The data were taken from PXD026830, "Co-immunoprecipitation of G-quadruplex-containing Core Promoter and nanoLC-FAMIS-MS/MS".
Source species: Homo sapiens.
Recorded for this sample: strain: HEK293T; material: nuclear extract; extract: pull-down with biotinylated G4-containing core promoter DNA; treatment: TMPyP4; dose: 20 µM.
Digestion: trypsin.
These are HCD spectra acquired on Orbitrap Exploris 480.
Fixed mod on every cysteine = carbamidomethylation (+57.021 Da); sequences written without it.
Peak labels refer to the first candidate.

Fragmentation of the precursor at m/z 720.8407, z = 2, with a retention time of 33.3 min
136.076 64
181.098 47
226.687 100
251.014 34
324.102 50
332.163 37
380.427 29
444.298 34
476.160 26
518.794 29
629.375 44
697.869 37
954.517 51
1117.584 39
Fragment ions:
| m/z | ion |
|---|---|
| 444.298 | y4 |
| 629.375 | y6 +GQ |
| 1117.584 | y10 |
| 324.102 | b2 +YC |
| 954.517 | y9-CH4SO |
| 136.076 | Y immonium |
Putative peptide: YCVNM[+15.9949]QGQVAVR
Match confidence: highly likely, 90%
Not ruled out: none in contention
Modifications: oxidation on M5; Calculated monoisotopic mass: 1439.6650 Da; Precursor mass error: +1.3 ppm; Bond coverage: 3 of 11; Source protein: U3 small nucleolar RNA-associated protein 25 homolog (UTP25, Q68CQ4); Residues: 549-560; Taxon: Homo sapiens; Measured neutral mass: 1439.667 Da; Residues whose order the peaks leave open: Y1-C2, V3-Q6, G7-Q8, V9-R12